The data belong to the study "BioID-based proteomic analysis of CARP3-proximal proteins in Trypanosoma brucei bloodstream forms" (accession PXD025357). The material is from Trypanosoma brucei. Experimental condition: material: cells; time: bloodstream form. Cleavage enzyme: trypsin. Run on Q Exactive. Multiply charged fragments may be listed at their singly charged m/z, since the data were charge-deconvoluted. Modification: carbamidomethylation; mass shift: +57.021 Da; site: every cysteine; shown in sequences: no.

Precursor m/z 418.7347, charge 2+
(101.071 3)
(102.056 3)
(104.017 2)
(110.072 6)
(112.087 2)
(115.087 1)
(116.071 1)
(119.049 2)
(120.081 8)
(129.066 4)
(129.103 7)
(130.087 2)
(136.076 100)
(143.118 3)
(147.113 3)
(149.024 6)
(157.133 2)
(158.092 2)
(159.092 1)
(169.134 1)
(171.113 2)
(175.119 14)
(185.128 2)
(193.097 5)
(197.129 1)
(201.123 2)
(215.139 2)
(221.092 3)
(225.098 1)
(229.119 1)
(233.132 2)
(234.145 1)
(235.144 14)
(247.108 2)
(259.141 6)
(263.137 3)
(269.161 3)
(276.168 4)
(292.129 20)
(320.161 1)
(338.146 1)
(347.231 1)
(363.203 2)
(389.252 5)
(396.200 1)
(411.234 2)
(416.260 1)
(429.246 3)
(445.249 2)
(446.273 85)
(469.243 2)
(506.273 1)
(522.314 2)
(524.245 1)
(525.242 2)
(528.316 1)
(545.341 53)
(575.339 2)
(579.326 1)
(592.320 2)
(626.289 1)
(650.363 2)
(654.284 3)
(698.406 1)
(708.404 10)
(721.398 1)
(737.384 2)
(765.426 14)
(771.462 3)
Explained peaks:
175.119	y1 +R
276.168	y2 +T
389.252	y3 +L
446.273	y4 +G
545.341	y5 +V
708.404	y6 +Y
765.426	y7 +G
129.066	b2 +AG
292.129	b3 +Y
158.092	y1-NH3
259.141	y2-NH3
429.246	y4-NH3
528.316	y5-NH3
101.071	a2
143.118	int(GL-CO)
171.113	int(GL)
193.097	int(GY-CO)
197.129	int(LT-H2O)
215.139	int(LT)
221.092	int(GY)
235.144	int(YV-CO)
263.137	int(YV)
320.161	int(GYV)
112.087	Imm-R-NH3
136.076	Imm-Y
Candidate: AGYVGLTR
Chance of being right: 99%
Close rivals: none in contention
Mods: none
Calculated mass: 835.4552 Da
Mass error: -0.4 ppm
Matched intensity: 79%
Bond coverage: 7 of 7
Source protein: Variant surface glycoprotein MITAT 1.2 (P26332)
Location: 191-198
Taxon: Trypanosoma brucei
Neutral mass: 835.455 Da
Order not shown by the fragments: none